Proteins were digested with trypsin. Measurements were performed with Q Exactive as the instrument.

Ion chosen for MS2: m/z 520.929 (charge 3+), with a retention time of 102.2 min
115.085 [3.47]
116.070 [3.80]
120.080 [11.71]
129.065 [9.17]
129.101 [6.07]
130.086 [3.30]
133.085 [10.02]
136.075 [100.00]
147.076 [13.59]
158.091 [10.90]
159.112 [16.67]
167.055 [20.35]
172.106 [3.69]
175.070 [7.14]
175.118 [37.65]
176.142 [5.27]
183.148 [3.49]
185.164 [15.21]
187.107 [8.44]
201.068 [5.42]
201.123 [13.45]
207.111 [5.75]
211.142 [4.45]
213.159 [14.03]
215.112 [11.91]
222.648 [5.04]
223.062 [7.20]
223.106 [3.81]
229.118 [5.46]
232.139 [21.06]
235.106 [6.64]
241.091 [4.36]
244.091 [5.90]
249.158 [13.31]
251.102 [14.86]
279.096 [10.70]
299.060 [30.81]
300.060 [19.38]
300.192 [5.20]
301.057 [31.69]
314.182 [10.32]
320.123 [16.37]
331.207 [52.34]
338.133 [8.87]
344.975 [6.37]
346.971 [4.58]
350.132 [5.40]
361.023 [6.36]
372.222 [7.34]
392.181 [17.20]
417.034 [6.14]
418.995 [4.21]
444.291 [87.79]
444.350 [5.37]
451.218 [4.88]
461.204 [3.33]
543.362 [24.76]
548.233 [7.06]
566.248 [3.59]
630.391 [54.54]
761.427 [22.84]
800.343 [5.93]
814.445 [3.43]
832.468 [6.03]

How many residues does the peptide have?
Residue count: 14.

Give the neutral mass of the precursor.
M = (m/z − 1.00728) × 3 = 1559.765 Da.

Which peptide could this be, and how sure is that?
SSYLDYAMSVIVGR
Estimated probability: 99%

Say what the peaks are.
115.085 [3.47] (?)
116.070 [3.80] (?)
120.080 [11.71] (?)
129.065 [9.17] (?)
129.101 [6.07] (?)
130.086 [3.30] (?)
133.085 [10.02] (?)
136.075 [100.00] (Y immonium)
147.076 [13.59] (a2)
158.091 [10.90] (y1-NH3)
159.112 [16.67] (internal-SV-CO)
167.055 [20.35] (?)
172.106 [3.69] (?)
175.070 [7.14] (b2)
175.118 [37.65] (y1)
176.142 [5.27] (?)
183.148 [3.49] (?)
185.164 [15.21] (internal-VI-CO)
187.107 [8.44] (internal-SV)
201.068 [5.42] (?)
201.123 [13.45] (internal-LD-CO)
207.111 [5.75] (internal-YA-CO)
211.142 [4.45] (?)
213.159 [14.03] (internal-VI)
215.112 [11.91] (y2-NH3)
222.648 [5.04] (y4^2)
223.062 [7.20] (?)
223.106 [3.81] (internal-SY-CO)
229.118 [5.46] (internal-LD)
232.139 [21.06] (y2)
235.106 [6.64] (internal-YA)
241.091 [4.36] (?)
244.091 [5.90] (?)
249.158 [13.31] (?)
251.102 [14.86] (internal-SY)
279.096 [10.70] (internal-DY)
299.060 [30.81] (?)
300.060 [19.38] (?)
300.192 [5.20] (internal-SVI)
301.057 [31.69] (?)
314.182 [10.32] (y3-NH3)
320.123 [16.37] (b3-H2O)
331.207 [52.34] (y3)
338.133 [8.87] (b3)
344.975 [6.37] (?)
346.971 [4.58] (?)
350.132 [5.40] (internal-DYA)
361.023 [6.36] (?)
372.222 [7.34] (?)
392.181 [17.20] (internal-YLD)
417.034 [6.14] (?)
418.995 [4.21] (?)
444.291 [87.79] (y4)
444.350 [5.37] (?)
451.218 [4.88] (b4)
461.204 [3.33] (?)
543.362 [24.76] (y5)
548.233 [7.06] (b5-H2O)
566.248 [3.59] (b5)
630.391 [54.54] (y6)
761.427 [22.84] (y7)
800.343 [5.93] (b7)
814.445 [3.43] (?)
832.468 [6.03] (y8)

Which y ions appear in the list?
y1, y2, y3, y4, y5, y6, y7 and y8.

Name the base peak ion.
m/z 136.075 is due to Y immonium, that is, the immonium ion of tyrosine.